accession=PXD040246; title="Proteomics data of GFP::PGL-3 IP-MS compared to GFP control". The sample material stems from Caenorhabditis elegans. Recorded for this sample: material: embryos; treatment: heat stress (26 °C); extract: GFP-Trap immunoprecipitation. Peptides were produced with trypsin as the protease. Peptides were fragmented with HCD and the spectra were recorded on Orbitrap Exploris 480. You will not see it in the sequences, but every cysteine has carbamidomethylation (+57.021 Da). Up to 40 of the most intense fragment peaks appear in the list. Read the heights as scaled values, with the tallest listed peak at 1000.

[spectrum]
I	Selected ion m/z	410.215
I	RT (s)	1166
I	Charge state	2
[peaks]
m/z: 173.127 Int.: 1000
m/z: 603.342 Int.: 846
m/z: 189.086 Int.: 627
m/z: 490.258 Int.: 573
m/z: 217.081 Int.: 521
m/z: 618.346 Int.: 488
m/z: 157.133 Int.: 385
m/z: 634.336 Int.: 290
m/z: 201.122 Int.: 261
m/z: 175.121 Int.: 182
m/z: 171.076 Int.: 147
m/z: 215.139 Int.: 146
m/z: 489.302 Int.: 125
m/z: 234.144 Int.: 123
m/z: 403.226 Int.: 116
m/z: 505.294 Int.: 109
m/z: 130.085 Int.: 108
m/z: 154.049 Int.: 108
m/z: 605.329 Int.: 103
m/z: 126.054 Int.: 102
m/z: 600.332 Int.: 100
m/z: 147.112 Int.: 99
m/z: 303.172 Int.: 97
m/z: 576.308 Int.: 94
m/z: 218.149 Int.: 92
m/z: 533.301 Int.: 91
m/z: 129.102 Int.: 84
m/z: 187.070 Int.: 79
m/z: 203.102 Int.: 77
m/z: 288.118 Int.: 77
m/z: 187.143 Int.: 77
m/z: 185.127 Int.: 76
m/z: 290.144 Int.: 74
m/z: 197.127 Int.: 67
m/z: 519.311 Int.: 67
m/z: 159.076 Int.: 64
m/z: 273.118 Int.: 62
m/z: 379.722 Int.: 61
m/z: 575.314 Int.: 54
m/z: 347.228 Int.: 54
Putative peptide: SELSIDR
Certainty: very strong, 98%
Elemental formula: C33H58N10O14; Explained intensity: 38%; Bonds covered: 5 of 6; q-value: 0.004; Taxon: Caenorhabditis elegans; Stretches of unproven order: S1-E2
Assignments: y_1 175.12; a_2 189.09; b_2 217.08; y_2-NH3 273.12; y_2 290.14; y_3 403.23; y_4 490.26; y_5 603.34